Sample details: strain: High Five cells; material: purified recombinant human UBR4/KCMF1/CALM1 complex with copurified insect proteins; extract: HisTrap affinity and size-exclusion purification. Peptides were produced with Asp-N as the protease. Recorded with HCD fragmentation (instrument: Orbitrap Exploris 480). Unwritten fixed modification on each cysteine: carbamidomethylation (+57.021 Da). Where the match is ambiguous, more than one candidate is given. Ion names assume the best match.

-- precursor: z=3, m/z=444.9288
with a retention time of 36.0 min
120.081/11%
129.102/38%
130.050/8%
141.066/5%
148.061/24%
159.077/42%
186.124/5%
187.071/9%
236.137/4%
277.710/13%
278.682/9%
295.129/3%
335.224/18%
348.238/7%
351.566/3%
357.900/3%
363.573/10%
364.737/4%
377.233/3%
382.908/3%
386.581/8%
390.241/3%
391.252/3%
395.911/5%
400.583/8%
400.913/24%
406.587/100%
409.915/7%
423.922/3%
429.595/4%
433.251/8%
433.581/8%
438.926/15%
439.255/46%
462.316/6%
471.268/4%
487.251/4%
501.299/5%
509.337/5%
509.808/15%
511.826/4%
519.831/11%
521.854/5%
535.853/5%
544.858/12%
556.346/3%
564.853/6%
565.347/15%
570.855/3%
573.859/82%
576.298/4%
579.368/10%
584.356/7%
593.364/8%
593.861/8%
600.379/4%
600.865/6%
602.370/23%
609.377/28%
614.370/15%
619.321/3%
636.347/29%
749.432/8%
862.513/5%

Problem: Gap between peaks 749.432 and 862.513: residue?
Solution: The peaks are 113.081 apart, matching leucine or isoleucine (L/I) with residue mass 113.084.

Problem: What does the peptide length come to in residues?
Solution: Number of residues: 11.

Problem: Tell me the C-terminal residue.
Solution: Glutamate [E].

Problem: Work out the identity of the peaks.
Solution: y1 = 148.061; y2 = 295.129; y5 = 636.347; y6 = 749.432; y7 = 862.513; y8^2 = 509.808; y9^2 = 573.859; y9^3 = 382.908; y10^2 = 609.377; y10^3 = 406.587; b2 = 187.071; b4 = 471.268; b4^2 = 236.137; b5 = 584.356; b9^2 = 519.831; b10^2 = 593.364; y1-H2O = 130.050; y5-NH3 = 619.321; y8-NH3^2 = 501.299; y9-H2O^2 = 564.853; y9-NH3^2 = 565.347; y10-NH3^2 = 600.865; a2 = 159.077; p-H2O^3 = 438.926; p-NH3^3 = 439.255; imm F = 120.081; b10^2 isotope = 593.861

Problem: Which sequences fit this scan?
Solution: DAKRLIGRKFE (confident, 99%)